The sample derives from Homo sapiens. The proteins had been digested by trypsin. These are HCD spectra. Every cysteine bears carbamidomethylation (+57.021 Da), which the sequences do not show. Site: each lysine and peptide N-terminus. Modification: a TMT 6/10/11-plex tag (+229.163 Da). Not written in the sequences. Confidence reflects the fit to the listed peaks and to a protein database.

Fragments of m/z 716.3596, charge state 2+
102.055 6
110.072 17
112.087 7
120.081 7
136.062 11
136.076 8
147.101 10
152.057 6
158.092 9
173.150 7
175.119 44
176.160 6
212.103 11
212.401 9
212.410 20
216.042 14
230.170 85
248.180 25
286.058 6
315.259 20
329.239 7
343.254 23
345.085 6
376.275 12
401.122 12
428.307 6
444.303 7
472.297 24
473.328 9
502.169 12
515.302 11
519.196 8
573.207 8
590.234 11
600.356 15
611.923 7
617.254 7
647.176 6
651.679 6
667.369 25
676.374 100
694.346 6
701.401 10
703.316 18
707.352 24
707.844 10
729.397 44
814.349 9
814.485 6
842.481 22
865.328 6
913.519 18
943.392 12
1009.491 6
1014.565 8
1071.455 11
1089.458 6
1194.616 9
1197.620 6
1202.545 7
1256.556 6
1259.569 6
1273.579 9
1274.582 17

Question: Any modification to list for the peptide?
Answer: Yes, list phosphorylation on Y8.

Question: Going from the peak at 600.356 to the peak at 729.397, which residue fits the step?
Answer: With a residue mass of 129.043, glutamate (E) matches the gap of 129.041.

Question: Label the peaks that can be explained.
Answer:
ion	m/z
y1	175.119
y3	519.196
y4	590.234
y5	703.316
y8	1089.458
b1	343.254
b2	472.297
b3	600.356
b4	729.397
b5	842.481
b6	913.519
b7	1014.565
y1-NH3	158.092
y2-NH3	401.122
y3-NH3	502.169
y4-NH3	573.207
y6-H2O	814.349
y7-NH3	943.392
y8-H2O	1071.455
a1	315.259
a2	444.303
a4	701.401
a5	814.485
p-H3PO4(2+)	667.369
p-H2O(2+)	707.352
p-NH3(2+)	707.844
int(TY[Phospho])	345.085
imm. E	102.055
imm. R-NH3	112.087
imm. Y	136.076
imm. Y(ph)	216.042
cleaved tag	230.170

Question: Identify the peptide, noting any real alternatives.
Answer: LEQEIATY[Phospho]R (prob. 99%)

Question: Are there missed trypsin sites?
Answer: The peptide contains none.

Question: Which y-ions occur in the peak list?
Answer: y1, y3, y4, y5 and y8.

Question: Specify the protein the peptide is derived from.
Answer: Keratin, type I cytoskeletal 20 (KRT20, P35900), residues 363 to 371 (not unique: other genes encoding it, 7).

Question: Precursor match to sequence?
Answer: That is an error of +2.6 ppm, since the calculated m/z is 716.3578.